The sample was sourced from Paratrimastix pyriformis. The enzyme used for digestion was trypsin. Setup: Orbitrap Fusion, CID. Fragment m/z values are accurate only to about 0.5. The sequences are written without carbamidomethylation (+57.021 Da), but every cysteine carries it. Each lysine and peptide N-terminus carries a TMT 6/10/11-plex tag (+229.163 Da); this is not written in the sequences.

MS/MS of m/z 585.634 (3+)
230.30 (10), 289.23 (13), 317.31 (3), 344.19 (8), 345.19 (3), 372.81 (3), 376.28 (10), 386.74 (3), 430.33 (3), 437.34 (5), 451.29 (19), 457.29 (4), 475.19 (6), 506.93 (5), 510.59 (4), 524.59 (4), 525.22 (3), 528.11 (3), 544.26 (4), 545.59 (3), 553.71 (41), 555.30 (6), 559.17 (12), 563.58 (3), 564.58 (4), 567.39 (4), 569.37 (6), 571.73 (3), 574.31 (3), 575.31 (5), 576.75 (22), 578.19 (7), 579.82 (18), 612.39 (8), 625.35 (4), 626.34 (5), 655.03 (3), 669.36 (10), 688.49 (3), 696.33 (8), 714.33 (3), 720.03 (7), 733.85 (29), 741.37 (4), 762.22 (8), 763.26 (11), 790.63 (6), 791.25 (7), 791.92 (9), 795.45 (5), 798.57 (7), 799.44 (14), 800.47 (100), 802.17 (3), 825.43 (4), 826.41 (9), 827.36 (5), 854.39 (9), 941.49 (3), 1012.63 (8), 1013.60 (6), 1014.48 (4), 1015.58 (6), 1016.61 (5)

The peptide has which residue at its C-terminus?
Arginine (R).

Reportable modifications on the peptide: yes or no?
No modification to report.

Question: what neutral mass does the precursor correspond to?
The expression (m/z − 1.00728) × 3 evaluates to 1753.880 Da.

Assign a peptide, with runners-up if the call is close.
GKQEFECEGGR
Assignment confidence: 98%

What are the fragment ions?
* 733.85 = b8++
* 451.29 = b4++
* 579.82 = precursor-H2O+++
* 289.23 = y3+
* 669.36 = b7++
* 854.39 = y7+
* 578.19 = y5+

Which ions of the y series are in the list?
y3, y5 and y7.

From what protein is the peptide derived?
E3 ubiquitin-protein ligase HERC2 (PAPYR_6903, A0ABQ8UH86), residues 2547 to 2557.